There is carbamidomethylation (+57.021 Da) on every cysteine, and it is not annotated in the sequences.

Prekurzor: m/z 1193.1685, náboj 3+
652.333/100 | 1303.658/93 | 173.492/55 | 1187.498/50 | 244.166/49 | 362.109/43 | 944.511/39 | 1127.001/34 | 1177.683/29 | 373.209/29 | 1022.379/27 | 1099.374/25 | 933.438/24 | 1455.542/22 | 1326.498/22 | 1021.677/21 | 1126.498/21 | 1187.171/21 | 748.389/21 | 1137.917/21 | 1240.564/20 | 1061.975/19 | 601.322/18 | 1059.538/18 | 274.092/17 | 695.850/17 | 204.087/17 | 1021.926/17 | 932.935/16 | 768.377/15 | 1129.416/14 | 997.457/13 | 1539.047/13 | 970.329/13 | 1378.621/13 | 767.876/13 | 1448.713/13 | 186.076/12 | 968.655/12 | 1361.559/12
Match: EDDSSSDSFENLEEESNESGSPFDPVFEVEPK
Posterior probability: 90%
Runners-up: none in contention
Molecular formula: C151H217N35O66
Error: +3.8 ppm
Cleavages seen: 15 of 31
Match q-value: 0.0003
Protein's organism: Homo sapiens
Observed mass: 3576.484 Da
Order not shown by the fragments: E1-F9, N11-L12, S16-E18, S19-G20, P22-F23, P25-V26, E28-V29, P31-K32
What each peak is: y2 at 244.166, y3 at 373.209, y5 at 601.322, y11++ at 652.333, y12++ at 695.850, y6 at 748.389, y14++ at 767.876, y14++ iso1 at 768.377, y17++ at 932.935, y17++ iso1 at 933.438, y8 at 944.511, b9 at 970.329, y18++ at 997.457, y9 at 1059.538, y19++ at 1061.975, b10 at 1099.374, y20++ at 1126.498, y20++ iso1 at 1127.001, parent-H2O+++ at 1187.171, parent-NH3+++ at 1187.498, y11 at 1303.658, b12 at 1326.498, b13 at 1455.542

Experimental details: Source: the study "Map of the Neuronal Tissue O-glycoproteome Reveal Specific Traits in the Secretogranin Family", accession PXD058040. Sampled organism(s): Homo sapiens. Sample details: strain: SH-SY5Y; material: conditioned culture medium (secretome); genotype: wild type; medium: serum-free RPMI. Enzymatic digestion was performed using trypsin. Fragmentation was carried out by HCD, with Orbitrap Fusion as the instrument.